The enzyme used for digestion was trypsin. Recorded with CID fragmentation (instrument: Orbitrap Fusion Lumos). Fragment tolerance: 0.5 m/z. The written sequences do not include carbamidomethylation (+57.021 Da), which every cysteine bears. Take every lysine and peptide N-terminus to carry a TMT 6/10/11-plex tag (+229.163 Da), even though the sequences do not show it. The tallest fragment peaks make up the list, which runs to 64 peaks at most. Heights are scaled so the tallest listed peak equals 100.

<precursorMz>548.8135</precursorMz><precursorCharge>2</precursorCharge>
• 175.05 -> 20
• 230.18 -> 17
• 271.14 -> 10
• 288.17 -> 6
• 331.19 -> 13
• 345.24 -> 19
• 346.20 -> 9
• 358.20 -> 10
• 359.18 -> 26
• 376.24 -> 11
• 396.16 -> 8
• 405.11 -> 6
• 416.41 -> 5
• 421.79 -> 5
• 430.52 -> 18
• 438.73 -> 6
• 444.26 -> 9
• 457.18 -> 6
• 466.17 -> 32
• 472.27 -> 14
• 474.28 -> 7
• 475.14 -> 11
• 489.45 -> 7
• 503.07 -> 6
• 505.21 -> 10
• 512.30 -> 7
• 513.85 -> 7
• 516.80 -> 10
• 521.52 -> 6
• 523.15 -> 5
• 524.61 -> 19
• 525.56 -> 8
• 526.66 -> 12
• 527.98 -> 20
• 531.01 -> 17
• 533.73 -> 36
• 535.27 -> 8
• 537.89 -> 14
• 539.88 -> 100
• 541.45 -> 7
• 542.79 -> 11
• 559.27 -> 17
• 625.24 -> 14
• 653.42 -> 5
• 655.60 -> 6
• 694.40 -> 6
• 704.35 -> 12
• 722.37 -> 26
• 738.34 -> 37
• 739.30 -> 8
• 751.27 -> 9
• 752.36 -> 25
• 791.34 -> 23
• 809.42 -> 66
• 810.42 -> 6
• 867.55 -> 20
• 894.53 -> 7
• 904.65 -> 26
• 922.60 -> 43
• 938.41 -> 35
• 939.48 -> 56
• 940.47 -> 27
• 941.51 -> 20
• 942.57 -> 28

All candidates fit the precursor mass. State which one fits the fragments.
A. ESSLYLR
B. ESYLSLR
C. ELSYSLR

Answer: C

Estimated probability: 99%
Ions assigned: y1+ at 175.05; y2+ at 288.17; y5+ at 625.24; y6+ at 738.34; b1+ at 359.18; b2+ at 472.27; b3+ at 559.27; b4+ at 722.37; b5+ at 809.42; b6+ at 922.60; y2-NH3+ at 271.14; y3-NH3+ at 358.20; b4-H2O+ at 704.35; b5-H2O+ at 791.34; a1+ at 331.19; a2+ at 444.26; a4+ at 694.40; a6+ at 894.53; precursor-H2O++ at 539.88; y6+ M+1 at 739.30; b5+ M+1 at 810.42